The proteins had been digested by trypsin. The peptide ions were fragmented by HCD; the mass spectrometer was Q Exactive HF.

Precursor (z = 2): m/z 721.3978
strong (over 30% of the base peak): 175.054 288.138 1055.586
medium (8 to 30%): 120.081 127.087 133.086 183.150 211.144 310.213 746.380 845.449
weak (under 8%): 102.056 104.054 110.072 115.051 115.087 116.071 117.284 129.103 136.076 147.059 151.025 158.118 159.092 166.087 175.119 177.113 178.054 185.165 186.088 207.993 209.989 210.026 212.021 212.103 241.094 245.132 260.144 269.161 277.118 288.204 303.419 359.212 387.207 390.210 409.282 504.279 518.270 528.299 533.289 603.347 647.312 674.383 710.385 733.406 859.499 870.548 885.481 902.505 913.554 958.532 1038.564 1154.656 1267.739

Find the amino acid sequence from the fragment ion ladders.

Converting the precursor at m/z 721.3978 (2+) to neutral mass gives 1440.781 Da.

We read the y series from the C-terminus, starting from water plus a proton (19.018):
y1 175.119: +156.101 = R
y3 390.210: +215.091 = a mass that would fit N + T, or Q + S
y4 518.270: +128.060 = Q
y5 647.312: +129.042 = E
y6 746.380: +99.068 = V
y7 845.449: +99.069 = V
y8 958.532: +113.083 = L/I
y9 1055.586: +97.054 = P
y10 1154.656: +99.070 = V
y11 1267.739: +113.083 = L/I
Final y -> MH+: 174.05 = tentatively S + S

b-ion ladder, read starting at the N-terminus, from a single proton (1.007):
b? 175.054: +174.047 = tentatively S + S
b? 288.138: +113.084 = L/I
b? 387.207: +99.069 = V

The steps fix [174.047 Da]LVPLVVEQ[215.091 Da]R, where a mass stands for residues that they leave open. Read L as L or I.

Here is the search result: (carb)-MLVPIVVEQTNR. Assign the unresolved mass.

174.047: (carb)-M, 174.046 by calculation
215.091: TN, 215.091 by calculation
The whole peptide comes to 1440.776 Da, against 1440.781 measured.

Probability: 0.90
Fragment ions: 102.056: E immonium | 104.054: M immonium | 147.059: a1 | 175.054: b1 | 175.119: y1 | 183.150: int PI-CO | 211.144: int PI | 260.144: a2 | 288.138: b2 | 310.213: int LVP | 359.212: a3 | 387.207: b3 | 390.210: y3 | 409.282: int VPIV | 518.270: y4 | 528.299: y9++ | 647.312: y5 | 746.380: y6 | 845.449: y7 | 958.532: y8 | 1038.564: y9-NH3 | 1055.586: y9 | 1154.656: y10 | 1267.739: y11